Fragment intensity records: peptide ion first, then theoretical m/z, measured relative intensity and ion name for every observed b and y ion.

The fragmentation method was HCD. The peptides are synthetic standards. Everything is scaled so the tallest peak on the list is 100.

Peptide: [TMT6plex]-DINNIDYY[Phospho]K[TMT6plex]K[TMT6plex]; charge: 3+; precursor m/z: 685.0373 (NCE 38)
345.197=54 [b1]
367.270=5 [y2++]
376.276=34 [y1]
458.281=20 [b2]
488.785=7 [y3++]
570.317=100 [y4++]
572.324=24 [b3]
627.830=15 [y5++]
684.372=28 [y6++]
686.367=40 [b4]
733.534=7 [y2]
741.394=8 [y7++]
798.415=7 [y8++]
799.451=21 [b5]
839.418=5 [b9++]
854.957=11 [y9++]
914.478=48 [b6]
976.563=4 [y3]
1077.541=2 [b7]
1139.627=3 [y4]
1254.654=4 [y5]

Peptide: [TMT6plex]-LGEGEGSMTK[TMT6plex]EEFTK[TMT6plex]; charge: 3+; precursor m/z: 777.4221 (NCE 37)
343.254=81 [b1]
376.276=76 [y1]
400.276=30 [b2]
477.323=51 [y2]
529.318=68 [b3]
586.340=19 [b4]
620.371=24 [y6++]
624.392=65 [y3]
670.895=22 [y7++]
715.382=49 [b5]
724.895=35 [b10++]
736.415=16 [y8++]
753.434=57 [y4]
772.404=30 [b6]
779.931=8 [y9++]
789.416=41 [b11++]
808.442=49 [y10++]
853.937=51 [b12++]
859.436=24 [b7]
872.963=8 [y11++]
882.477=46 [y5]
901.474=57 [y12++]
927.471=24 [b13++]
965.995=16 [y13++]
977.995=16 [b14++]
990.476=22 [b8]
994.506=100 [y14++]
1091.524=14 [b9]
1239.735=8 [y6]
1340.783=5 [y7]
1471.823=3 [y8]
1615.877=5 [y10]

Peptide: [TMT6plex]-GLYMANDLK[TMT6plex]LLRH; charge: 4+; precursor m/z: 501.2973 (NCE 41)
156.077=35 [y1]
269.677=1 [y4++]
287.192=22 [b1]
312.178=3 [y2]
400.276=73 [b2]
425.262=5 [y3]
448.306=11 [y5++]
504.848=19 [y6++]
538.346=6 [y4]
562.361=14 [y7++]
563.339=100 [b3]
619.383=19 [y8++]
654.901=19 [y9++]
694.380=24 [b4]
720.421=2 [y10++]
765.417=5 [b5]
994.487=2 [b7]

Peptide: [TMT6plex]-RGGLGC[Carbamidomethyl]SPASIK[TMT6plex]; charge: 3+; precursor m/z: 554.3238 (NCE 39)
193.639=2 [b1++]
245.184=2 [y2++]
250.661=2 [b3++]
307.203=2 [b4++]
335.714=13 [b5++]
372.744=23 [y5++]
376.276=100 [y1]
386.271=7 [b1]
415.729=43 [b6++]
459.245=54 [b7++]
489.360=43 [y2]
500.314=1 [b3]
507.771=15 [b8++]
543.290=37 [b9++]
576.392=98 [y3]
586.806=22 [b10++]
613.398=3 [b4]
643.348=5 [b11++]
647.429=62 [y4]
670.420=7 [b5]
744.482=57 [y5]
830.450=6 [b6]
831.514=6 [y6]
917.482=12 [b7]
1085.572=2 [b9]
1172.604=3 [b10]

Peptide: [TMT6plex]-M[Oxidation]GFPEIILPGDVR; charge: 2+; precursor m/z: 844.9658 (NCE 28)
175.119=6 [y1]
274.187=100 [y2]
377.206=5 [b1]
434.227=2 [b2]
543.289=9 [y5]
581.295=16 [b3]
656.373=3 [y6]
769.457=3 [y7]
807.391=3 [b5]
882.541=4 [y8]
920.475=2 [b6]
1033.559=4 [b7]
1108.636=10 [y10]
1146.643=5 [b8]
1312.726=3 [y12]
1415.744=10 [b11]

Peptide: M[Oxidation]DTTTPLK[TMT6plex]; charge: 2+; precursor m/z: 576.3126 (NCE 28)
263.070=24 [b2]
344.234=2 [y4++]
364.117=13 [b3]
376.276=9 [y1]
465.165=4 [b4]
489.360=3 [y2]
566.213=6 [b5]
586.413=100 [y3]
687.460=20 [y4]
788.508=14 [y5]
889.556=5 [y6]
1004.583=1 [y7]